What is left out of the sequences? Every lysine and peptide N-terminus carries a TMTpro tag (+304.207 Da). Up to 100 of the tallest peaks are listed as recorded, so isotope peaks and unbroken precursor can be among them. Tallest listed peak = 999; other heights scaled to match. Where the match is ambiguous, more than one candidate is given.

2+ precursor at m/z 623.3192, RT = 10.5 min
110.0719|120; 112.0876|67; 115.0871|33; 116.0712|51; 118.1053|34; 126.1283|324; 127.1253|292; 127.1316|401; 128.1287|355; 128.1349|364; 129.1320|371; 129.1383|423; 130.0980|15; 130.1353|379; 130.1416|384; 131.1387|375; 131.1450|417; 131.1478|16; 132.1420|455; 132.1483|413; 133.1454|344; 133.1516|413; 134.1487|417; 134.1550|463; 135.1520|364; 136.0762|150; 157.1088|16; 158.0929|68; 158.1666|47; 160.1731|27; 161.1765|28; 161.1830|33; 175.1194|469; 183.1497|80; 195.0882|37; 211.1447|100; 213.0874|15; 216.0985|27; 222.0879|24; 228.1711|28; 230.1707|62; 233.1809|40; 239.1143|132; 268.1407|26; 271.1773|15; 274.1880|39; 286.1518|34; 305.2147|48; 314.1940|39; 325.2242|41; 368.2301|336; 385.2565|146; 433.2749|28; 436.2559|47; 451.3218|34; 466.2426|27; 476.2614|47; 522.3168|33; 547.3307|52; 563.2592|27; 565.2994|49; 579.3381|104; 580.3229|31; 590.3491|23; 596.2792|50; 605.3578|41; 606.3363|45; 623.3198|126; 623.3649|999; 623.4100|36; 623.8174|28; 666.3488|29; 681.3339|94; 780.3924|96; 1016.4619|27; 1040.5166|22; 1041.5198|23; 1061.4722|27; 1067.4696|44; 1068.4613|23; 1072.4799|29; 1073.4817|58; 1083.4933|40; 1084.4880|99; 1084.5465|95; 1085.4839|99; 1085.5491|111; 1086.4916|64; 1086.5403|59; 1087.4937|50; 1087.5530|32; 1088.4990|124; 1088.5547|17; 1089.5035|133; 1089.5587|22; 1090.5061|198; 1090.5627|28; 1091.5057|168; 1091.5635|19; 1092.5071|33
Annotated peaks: 112.0876 R-NH3 immonium | 126.1283 reporter ion | 127.1253 reporter ion | 127.1316 reporter ion | 128.1287 reporter ion | 128.1349 reporter ion | 129.1320 reporter ion | 129.1383 reporter ion | 130.1353 reporter ion | 130.1416 reporter ion | 131.1387 reporter ion | 131.1450 reporter ion | 131.1478 reporter ion | 132.1420 reporter ion | 132.1483 reporter ion | 133.1454 reporter ion | 133.1516 reporter ion | 134.1487 reporter ion | 134.1550 reporter ion | 135.1520 reporter ion | 136.0762 Y immonium | 157.1088 y_1-H2O | 158.0929 y_1-NH3 | 175.1194 y_1 | 286.1518 y_2-NH3 | 305.2147 whole tag | 436.2559 b_1 | 466.2426 y_3 | 563.2592 y_4-NH3 | 565.2994 b_2 | 623.3198 parent(2+) | 623.8174 parent(2+) iso1 | 666.3488 b_3 | 681.3339 y_5 | 780.3924 b_4
Top candidate: METNYQR (confident)
Molecular formula: C46[13C]7H85N13[15N]2O17S
Precursor error: +7.6 ppm
Intensity explained: 64%
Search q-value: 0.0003
Protein: Elongator complex protein 1 (Elp1, Q7TT37)
Protein positions: 928-934
Species: Mus musculus

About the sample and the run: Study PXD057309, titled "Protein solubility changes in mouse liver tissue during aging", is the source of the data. Sampled organism(s): Mus musculus. The digesting enzyme was trypsin. Acquired on Orbitrap Exploris 480 with HCD.